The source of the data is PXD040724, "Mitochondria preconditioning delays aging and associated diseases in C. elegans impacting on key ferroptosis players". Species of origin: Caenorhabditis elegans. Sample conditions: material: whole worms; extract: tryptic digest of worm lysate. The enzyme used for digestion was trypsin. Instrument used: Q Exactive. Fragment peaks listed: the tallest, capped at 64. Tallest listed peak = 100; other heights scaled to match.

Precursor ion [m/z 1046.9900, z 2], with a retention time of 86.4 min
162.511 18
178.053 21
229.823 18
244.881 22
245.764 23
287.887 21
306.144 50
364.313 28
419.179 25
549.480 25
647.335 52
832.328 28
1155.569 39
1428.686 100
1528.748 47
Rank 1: SFAMEVC(+57.02)LTGNHVTAQEAK
Posterior probability: 60%
Other possibilities: none of these 40%
Peak identities: 647.335 is y6; 1155.569 is y11; 1428.686 is y13; 306.144 is b3; 419.179 is b4-H2O